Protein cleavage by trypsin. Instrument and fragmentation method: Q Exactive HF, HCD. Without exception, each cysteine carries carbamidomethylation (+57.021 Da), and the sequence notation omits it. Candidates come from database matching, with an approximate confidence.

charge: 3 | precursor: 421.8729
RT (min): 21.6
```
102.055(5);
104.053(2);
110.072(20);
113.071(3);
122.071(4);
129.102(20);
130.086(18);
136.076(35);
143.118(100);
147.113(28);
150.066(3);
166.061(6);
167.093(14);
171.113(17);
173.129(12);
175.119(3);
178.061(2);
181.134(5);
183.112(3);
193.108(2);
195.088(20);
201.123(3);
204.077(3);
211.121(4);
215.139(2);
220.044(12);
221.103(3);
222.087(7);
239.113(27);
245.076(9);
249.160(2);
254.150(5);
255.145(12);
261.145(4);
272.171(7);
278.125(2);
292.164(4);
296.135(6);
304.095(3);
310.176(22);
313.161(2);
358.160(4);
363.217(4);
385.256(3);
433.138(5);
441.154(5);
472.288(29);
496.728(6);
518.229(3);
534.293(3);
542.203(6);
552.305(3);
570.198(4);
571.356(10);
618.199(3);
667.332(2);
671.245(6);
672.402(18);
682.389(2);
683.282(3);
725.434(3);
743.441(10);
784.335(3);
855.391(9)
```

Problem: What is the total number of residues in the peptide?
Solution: It contains 11 residues.

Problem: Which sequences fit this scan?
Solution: GITHGMDELYK
Match confidence: 99%

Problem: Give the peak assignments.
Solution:
102.055 immonium E
104.053 immonium M
110.072 immonium H
129.102 y1-H2O
130.086 y1-NH3
136.076 immonium Y
143.118 a2
147.113 y1
167.093 internal HG-CO
171.113 b2
195.088 internal HG
211.121 internal TH-CO
215.139 internal IT
221.103 internal TH-H2O
239.113 internal TH
245.076 internal DE
254.150 b3-H2O
278.125 internal THG-H2O
292.164 y2-H2O
296.135 internal THG
304.095 internal GMD
310.176 y2
358.160 internal DEL
433.138 internal GMDE
441.154 internal HGMD
496.728 y8++
534.293 y4-H2O
552.305 y4
667.332 y5
855.391 y7

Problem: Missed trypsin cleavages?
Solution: No.